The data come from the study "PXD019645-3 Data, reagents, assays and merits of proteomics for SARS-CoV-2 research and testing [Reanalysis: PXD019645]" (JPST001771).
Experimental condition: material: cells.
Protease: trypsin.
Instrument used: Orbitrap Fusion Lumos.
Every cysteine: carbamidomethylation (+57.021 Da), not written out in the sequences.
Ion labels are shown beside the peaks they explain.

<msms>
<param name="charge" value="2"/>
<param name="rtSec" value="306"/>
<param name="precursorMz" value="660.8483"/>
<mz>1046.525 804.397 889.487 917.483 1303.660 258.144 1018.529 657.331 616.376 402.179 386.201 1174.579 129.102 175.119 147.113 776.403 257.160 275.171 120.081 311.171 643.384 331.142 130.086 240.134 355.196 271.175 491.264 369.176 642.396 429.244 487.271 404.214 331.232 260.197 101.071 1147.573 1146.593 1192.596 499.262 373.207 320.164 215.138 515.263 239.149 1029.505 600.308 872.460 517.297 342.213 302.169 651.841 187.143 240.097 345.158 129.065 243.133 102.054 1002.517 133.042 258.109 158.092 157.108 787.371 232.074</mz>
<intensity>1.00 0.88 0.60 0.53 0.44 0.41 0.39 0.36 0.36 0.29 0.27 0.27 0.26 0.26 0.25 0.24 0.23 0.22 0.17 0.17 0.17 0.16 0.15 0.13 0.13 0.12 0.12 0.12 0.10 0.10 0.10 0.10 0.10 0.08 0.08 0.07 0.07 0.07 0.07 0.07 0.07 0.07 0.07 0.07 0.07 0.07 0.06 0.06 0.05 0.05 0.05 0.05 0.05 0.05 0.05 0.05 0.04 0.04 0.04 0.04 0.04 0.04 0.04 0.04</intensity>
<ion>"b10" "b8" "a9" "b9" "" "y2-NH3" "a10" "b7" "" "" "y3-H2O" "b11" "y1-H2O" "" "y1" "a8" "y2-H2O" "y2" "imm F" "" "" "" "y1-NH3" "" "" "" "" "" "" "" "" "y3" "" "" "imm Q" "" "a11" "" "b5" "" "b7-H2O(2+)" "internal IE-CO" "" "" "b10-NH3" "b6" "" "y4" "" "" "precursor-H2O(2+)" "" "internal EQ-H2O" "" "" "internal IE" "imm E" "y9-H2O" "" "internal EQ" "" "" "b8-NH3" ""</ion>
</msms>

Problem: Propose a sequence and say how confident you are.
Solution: RGSPTTGFIEQK
Chance of being right: 0.99

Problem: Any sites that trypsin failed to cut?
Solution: 1, located after R1.

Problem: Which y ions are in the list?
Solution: y1, y2, y3 and y4.

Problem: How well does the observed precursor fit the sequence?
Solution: From the calculated m/z, 660.8490, an error of -1.0 ppm follows.

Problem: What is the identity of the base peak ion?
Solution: The peak at m/z 1046.525 belongs to b10, i.e. the first 10 residues (RGSPTTGFIE), charge 1+.